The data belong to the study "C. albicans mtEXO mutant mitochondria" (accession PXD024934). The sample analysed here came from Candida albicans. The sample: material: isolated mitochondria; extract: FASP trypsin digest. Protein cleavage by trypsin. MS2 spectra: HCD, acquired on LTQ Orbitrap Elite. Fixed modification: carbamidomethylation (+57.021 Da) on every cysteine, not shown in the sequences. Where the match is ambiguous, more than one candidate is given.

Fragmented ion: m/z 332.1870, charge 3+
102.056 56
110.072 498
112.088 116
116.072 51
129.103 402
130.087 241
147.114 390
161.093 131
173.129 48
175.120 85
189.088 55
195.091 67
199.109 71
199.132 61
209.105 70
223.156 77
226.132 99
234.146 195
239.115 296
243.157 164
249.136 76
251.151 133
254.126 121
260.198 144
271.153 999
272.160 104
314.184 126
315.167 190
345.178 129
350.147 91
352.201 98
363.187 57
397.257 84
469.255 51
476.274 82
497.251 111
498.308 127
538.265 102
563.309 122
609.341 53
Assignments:
m/z 147.114: y1
m/z 260.198: y2
m/z 397.257: y3
m/z 199.132: y3++
m/z 498.308: y4
m/z 271.153: b2
m/z 497.251: b4
m/z 129.103: y1-H2O
m/z 130.087: y1-NH3
m/z 609.341: y5-H2O
m/z 254.126: b2-NH3
m/z 243.157: a2
m/z 469.255: a4
m/z 223.156: internal-HL-CO
m/z 239.115: internal-TH
m/z 251.151: internal-HL
m/z 352.201: internal-THL
m/z 102.056: imm E
m/z 110.072: imm H
m/z 112.088: imm R-NH3
Candidate peptides:
1. RNPETHLK (confidence 0.99)
Formula: C42H71N15O13 | Theoretical neutral mass: 993.5356 Da | Mass error: +3.6 ppm | Share of listed intensity explained: 68% | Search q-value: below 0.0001 | Protein: Peroxisomal catalase (CAT1, O13289) | Protein's organism: Candida albicans | Measured neutral mass: 993.539 Da | Residues whose order the peaks leave open: R1-N2, P3-E4